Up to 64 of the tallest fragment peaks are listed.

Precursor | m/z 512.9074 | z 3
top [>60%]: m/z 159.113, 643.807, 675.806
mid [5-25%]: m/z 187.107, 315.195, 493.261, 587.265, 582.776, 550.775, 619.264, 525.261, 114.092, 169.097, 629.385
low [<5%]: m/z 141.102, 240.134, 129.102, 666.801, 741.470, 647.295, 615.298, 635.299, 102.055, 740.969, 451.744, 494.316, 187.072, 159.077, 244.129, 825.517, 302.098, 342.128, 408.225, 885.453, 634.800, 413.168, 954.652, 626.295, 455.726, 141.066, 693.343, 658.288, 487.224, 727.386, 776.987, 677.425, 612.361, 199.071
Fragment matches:
102.055,imm(E)
114.092,y1-H2O
141.066,SA-H2O internal
159.077,SA internal
159.113,a2
169.097,b2-H2O
187.072,GE internal
187.107,b2
244.129,b3
302.098,GED internal
315.195,y5++
408.225,y7++
451.744,y8++
493.261,y9-CH4SO++
525.261,y9++
550.775,y10-CH4SO++
582.776,y10++
612.361,y5-NH3
615.298,y11-CH4SO++
629.385,y5
643.807,y12-CH4SO++
647.295,y11++
666.801,y12-H2O++
675.806,y12++
727.386,y6-NH3
885.453,y8-NH3
First choice: SVGEDM(+15.99)SADGRRQL
Chance of being right: 99%
Chemical formula: C59H101N21O25S; Intensity explained: 86%; Cleavages seen: 7 of 13; Organism: Homo sapiens; Neutral mass: 1535.700 Da

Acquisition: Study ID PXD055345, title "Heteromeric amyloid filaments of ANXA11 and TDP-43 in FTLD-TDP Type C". Sampled organism(s): Homo sapiens. The sample was digested using chymotrypsin. MS instrument: Q Exactive Plus | fragmentation: HCD.